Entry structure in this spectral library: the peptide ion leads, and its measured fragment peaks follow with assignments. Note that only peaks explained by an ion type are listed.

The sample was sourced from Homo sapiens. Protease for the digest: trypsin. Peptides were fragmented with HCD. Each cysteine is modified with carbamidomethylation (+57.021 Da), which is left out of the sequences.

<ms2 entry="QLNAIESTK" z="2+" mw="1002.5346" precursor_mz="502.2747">
<peak_mz>129.102 130.086 147.113 158.092 186.087 214.155 215.138 224.139 225.123 228.134 230.150 242.150 243.134 248.160 289.162 299.171 317.181 335.192 338.182 339.166 409.219 410.203 428.212 446.224 464.234 493.268 522.302 577.318 648.355 651.345 738.380 744.390 745.369 762.398 875.483</peak_mz>
<rel>48 35 58 16 25 68 6 25 28 8 13 16 8 39 6 31 9 82 18 96 39 30 17 42 100 60 24 71 51 21 10 6 20 84 14</rel>
<assignment>"y1-H2O" "y1-NH3" "y1" "internal NA-CO" "internal NA" "a2" "internal IE-CO" "b2-H2O" "b2-NH3" "internal LN" "y2-H2O" "b2" "internal IE" "y2" "y5²⁺" "internal LNA" "y3-H2O" "y3" "b3-H2O" "b3-NH3" "b4-H2O" "b4-NH3" "internal NAIE" "y4-H2O" "y4" "prec-H2O²⁺" "b5-H2O" "y5" "y6" "b6-H2O" "b7-H2O" "y7-H2O" "y7-NH3" "y7" "y8"</assignment>
</ms2>
Est. probability: 99%

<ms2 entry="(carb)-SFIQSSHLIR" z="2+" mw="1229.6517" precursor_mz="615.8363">
<peak_mz>101.072 110.072 120.081 175.119 233.165 242.150 260.103 261.160 278.114 288.203 363.202 364.236 391.198 401.288 411.732 412.224 420.737 477.282 538.346 550.813 607.323 625.377 712.411 822.457 823.445 840.469 953.553 1056.538</peak_mz>
<rel>7 24 72 19 10 6 62 3 30 10 10 8 21 7 7 6 8 17 16 16 11 22 72 6 12 100 27 5</rel>
<assignment>"immonium Q" "immonium H" "immonium F" "y1" "internal FI-CO" "internal IQ" "b2-H2O" "internal FI" "b2" "y2" "a3" "internal HLI" "b3" "y3" "y7-H2O²⁺" "y7-NH3²⁺" "y7²⁺" "y8²⁺" "y4" "y9²⁺" "prec-NH3²⁺" "y5" "y6" "y7-H2O" "y7-NH3" "y7" "y8" "b9"</assignment>
</ms2>
Est. probability: 99%

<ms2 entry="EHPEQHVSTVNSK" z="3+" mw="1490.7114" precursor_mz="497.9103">
<peak_mz>110.071 129.102 130.086 147.112 199.107 216.134 227.102 234.144 237.134 239.113 249.097 267.108 331.160 348.186 355.160 379.664 436.234 447.254 463.710 475.193 491.257 491.751 492.219 548.303 591.286 603.249 604.800 613.309 617.326 621.259 635.334 734.402 740.315 871.461</peak_mz>
<rel>39 31 16 29 16 10 25 28 6 21 100 78 12 31 40 7 11 12 6 6 11 10 28 13 20 12 8 28 8 14 65 21 8 19</rel>
<assignment>"immonium H" "y1-H2O" "y1-NH3" "y1" "internal PE-CO" "y2-H2O" "internal PE" "y2" "internal HV" "a2" "b2-H2O" "b2" "y3-NH3" "y3" "internal PEQ" "b6²⁺" "y8²⁺" "y4" "b8-H2O²⁺" "b4-H2O" "y9-H2O²⁺" "y9-NH3²⁺" "internal HPEQ" "y5" "internal PEQHV" "b5-H2O" "y11-NH3²⁺" "y11²⁺" "y6-H2O" "b5" "y6" "y7" "b6-H2O" "y8"</assignment>
</ms2>
Est. probability: 99%

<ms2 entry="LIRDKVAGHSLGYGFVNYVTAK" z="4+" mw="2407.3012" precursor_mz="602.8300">
<peak_mz>110.072 120.081 129.102 130.086 136.076 147.113 173.092 199.180 201.123 214.119 218.150 227.175 250.119 278.113 319.197 377.182 418.266 495.796 498.304 530.308 539.313 581.331 595.858 615.364 624.364 678.350 695.371 705.896 725.396 734.406 794.443 799.432 807.940</peak_mz>
<rel>25 100 44 12 54 20 4 12 11 8 11 7 10 11 27 12 13 6 6 6 7 15 6 7 13 8 34 6 9 28 20 4 13</rel>
<assignment>"immonium H" "immonium F" "y1-H2O" "y1-NH3" "immonium Y" "y1" "internal TA" "a2" "y2-NH3" "internal VN" "y2" "b2" "internal NY-CO" "internal NY" "y3" "internal VNY" "y4" "b9²⁺" "b4" "b10-H2O²⁺" "b10²⁺" "y5" "b11²⁺" "b12-H2O²⁺" "b12²⁺" "y6-NH3" "y6" "b13²⁺" "b14-H2O²⁺" "b14²⁺" "y7" "b15-NH3²⁺" "b15²⁺"</assignment>
</ms2>
Est. probability: 99%